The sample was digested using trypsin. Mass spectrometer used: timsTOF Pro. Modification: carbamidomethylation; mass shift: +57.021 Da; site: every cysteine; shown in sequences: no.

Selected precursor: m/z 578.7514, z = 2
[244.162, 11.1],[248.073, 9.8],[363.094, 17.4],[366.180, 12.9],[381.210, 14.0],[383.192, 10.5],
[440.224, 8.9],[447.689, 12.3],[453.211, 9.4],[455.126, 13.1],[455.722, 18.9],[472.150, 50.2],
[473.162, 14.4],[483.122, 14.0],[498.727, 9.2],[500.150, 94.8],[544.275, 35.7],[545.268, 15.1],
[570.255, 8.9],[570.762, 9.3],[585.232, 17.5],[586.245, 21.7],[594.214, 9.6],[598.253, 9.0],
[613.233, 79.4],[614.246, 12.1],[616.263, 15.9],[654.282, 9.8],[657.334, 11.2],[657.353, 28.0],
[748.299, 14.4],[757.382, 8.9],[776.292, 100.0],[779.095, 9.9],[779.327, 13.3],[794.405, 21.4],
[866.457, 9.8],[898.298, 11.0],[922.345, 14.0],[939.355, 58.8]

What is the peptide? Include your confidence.
CSN(+0.98)HIYYAK
Match probability: 0.98
Next best: none found

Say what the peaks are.
381.210: y3 +YAK, 544.275: y4 +Y, 657.353: y5 +I, 794.405: y6 +H, 363.094: b3 +CSN(+0.98), 500.150: b4 +H, 613.233: b5 +I, 776.292: b6 +Y, 939.355: b7 +Y, 483.122: b4-NH3, 748.299: a6